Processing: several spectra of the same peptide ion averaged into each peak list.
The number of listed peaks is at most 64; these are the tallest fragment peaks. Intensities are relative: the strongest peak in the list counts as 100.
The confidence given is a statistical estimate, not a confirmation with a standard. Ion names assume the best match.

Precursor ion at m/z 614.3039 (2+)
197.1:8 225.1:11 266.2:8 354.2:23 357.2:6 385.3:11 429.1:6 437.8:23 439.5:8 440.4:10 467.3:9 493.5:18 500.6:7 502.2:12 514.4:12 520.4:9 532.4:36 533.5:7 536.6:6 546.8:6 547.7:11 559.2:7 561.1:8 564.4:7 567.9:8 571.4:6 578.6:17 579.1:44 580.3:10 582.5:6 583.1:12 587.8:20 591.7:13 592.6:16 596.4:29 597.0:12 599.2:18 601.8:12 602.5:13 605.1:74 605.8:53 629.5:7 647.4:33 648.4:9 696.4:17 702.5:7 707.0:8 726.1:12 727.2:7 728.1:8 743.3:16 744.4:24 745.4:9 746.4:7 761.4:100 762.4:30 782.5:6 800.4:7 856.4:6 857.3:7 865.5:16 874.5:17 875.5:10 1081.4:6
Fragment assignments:
y6	761.4
precursor-H2O++	605.1
y4	532.4
y5	647.4
y6 iso1	762.4
y6-NH3	744.4
b3	354.2
y7++	437.8
y7	874.5
b6	696.4
y4-H2O	514.4
y3	385.3
b2	225.1
y7 iso1	875.5
y6-NH3 iso1	745.4
b4	467.3
y5 iso1	648.4
a2	197.1
y2-H2O	266.2
y4 iso1	533.5
y5-H2O	629.5
b5-NH3	564.4
y7-H2O	856.4
Interpretation: Q[Gln->pyro-Glu]LEINDFTHK - high, 99%
Mods: cyclisation to pyroglutamate on Q1
Molecular formula: C55H82N14O18
Theoretical neutral mass: 1226.5932 Da
Bonds covered: 6 of 9
From protein: Ubiquitin-activating enzyme E1 1 (ptr3, O94609)
Protein's organism: Schizosaccharomyces pombe
Order not fixed by the main ion series: Q1-L2, T8-K10

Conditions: The sample was taken from Schizosaccharomyces pombe. Fragmentation type: CID. Expect fragment mass errors of up to 0.5 m/z.